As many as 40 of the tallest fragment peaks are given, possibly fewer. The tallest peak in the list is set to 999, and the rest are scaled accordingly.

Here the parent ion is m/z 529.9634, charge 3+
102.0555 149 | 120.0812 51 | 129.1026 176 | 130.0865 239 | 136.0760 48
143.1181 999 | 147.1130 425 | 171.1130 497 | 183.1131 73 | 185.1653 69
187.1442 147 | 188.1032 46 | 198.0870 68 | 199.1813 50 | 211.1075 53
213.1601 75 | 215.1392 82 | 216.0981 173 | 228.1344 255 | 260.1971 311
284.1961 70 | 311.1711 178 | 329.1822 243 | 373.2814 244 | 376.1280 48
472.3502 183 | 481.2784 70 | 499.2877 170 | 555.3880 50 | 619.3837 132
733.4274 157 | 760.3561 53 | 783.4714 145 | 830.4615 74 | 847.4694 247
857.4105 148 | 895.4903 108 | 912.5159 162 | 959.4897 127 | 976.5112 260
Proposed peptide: AVLNTLENNM[Oxidation]VLLK
Probability correct: 0.99
Mods: oxidation on M10
Calculated mass: 1586.8702 Da
Precursor mass error: -1.1 ppm
Neutral mass: 1586.868 Da
Peak annotations: 102.0555 (Imm-E) | 129.1026 (y1-H2O) | 130.0865 (y1-NH3) | 143.1181 (a2) | 147.1130 (y1) | 171.1130 (b2) | 185.1653 (internal-VL-CO) | 187.1442 (y3++) | 188.1032 (internal-NT-CO) | 198.0870 (internal-NT-H2O) | 213.1601 (internal-VL) | 215.1392 (internal-TL) | 216.0981 (internal-NT) | 228.1344 (internal-LN) | 260.1971 (y2) | 284.1961 (b3) | 311.1711 (internal-LNT-H2O) | 329.1822 (internal-LNT) | 373.2814 (y3) | 376.1280 (internal-NNM[Oxidation]) | 472.3502 (y4) | 481.2784 (b5-H2O) | 499.2877 (b5) | 555.3880 (y5-CH4SO) | 619.3837 (y5) | 733.4274 (y6) | 783.4714 (y7-CH4SO) | 847.4694 (y7) | 912.5159 (y8-CH4SO) | 959.4897 (y8-NH3) | 976.5112 (y8)

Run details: The origin of the sample is Trypanosoma brucei. Recorded for this sample: material: cells; time: bloodstream form. Digestion of the proteins employed trypsin. MS used: Q Exactive. Fragment m/z values are singly charged equivalents where a charge could be assigned, and as recorded otherwise.